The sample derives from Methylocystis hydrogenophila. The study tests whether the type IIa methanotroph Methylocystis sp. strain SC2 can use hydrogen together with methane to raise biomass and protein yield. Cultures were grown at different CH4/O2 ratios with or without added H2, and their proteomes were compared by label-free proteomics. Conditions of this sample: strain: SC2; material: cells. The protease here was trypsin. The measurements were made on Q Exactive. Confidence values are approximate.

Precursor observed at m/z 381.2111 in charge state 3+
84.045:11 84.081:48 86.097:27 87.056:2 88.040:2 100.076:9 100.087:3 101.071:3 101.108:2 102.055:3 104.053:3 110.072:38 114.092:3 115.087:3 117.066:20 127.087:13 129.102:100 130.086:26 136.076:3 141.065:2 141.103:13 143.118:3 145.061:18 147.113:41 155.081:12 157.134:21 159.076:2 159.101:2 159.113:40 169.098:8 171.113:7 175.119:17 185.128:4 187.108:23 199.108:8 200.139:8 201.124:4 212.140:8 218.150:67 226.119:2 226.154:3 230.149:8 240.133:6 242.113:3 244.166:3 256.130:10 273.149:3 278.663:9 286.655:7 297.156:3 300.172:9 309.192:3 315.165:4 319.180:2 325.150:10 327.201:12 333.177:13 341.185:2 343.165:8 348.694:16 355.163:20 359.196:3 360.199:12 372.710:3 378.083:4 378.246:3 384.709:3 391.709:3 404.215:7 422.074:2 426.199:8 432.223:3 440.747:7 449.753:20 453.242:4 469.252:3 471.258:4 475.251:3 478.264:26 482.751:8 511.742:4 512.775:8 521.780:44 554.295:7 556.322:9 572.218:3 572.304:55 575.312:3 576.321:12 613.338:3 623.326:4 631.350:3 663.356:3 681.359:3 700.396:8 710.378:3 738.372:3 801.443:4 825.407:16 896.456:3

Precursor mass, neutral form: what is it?
The expression (m/z − 1.00728) × 3 evaluates to 1140.611 Da.

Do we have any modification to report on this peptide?
No, there is none to report.

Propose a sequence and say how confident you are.
VSGPTKPAADAK
Confidence in the match: 99%

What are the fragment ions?
mz,ion
147.11,y1
218.15,y2
333.18,y3
404.22,y4
475.25,y5
572.30,y6
286.66,y6^2
700.40,y7
801.44,y8
449.75,y9^2
300.17,y9^3
478.26,y10^2
319.18,y10^3
521.78,y11^2
187.11,b2
341.19,b4
129.10,y1-H2O
130.09,y1-NH3
200.14,y2-H2O
201.12,y2-NH3
315.17,y3-H2O
554.30,y6-H2O
440.75,y9-H2O^2
512.78,y11-H2O^2
169.10,b2-H2O
226.12,b3-H2O
159.11,a2
240.13,int(PAA)
242.11,int(SGP)
256.13,int(GPT)
309.19,int(PTK-H2O)
327.20,int(PTK)
355.16,int(PAAD)
426.20,int(PAADA)
84.08,imm K-NH3
88.04,imm D
101.11,imm K